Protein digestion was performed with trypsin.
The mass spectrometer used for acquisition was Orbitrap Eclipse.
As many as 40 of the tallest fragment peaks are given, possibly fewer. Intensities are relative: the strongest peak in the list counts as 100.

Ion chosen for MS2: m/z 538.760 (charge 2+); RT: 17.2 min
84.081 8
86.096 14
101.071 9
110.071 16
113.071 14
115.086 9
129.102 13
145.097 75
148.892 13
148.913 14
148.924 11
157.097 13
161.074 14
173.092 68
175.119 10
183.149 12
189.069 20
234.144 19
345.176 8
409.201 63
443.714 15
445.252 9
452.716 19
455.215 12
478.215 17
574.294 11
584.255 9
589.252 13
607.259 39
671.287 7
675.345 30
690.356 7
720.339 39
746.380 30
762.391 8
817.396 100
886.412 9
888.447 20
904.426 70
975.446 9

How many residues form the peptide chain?
Its length is 10 residues.

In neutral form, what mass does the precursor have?
1075.505 Da, the result of (m/z minus 1.00728) times 2.

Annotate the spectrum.
imm(K-NH3) at 84.081, imm(L/I) at 86.096, y(1)-H2O at 129.102, a(2) at 145.097, b(2) at 173.092, y(2) at 234.144, y(3)-H2O at 345.176, y(7)++ at 409.201, y(8)-H2O++ at 443.714, y(8)++ at 452.716, internal PLED at 455.215, y(4) at 478.215, internal PLEDE at 584.255, y(5)-H2O at 589.252, y(5) at 607.259, internal PLEDES at 671.287, y(6) at 720.339, y(7) at 817.396, y(8)-H2O at 886.412, y(8) at 904.426

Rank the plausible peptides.
TASPLEDESK
Confidence: confident, 99%

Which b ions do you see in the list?
b2.

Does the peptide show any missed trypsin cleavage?
No missed sites.

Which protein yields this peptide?
Nucleoporin autopeptidase (TGME49_259640, A0A125YI50), residues 885 to 894.

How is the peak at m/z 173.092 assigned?
Ion b(2) is the peak at m/z 173.092: the first 2 residues (TA), charge 1+.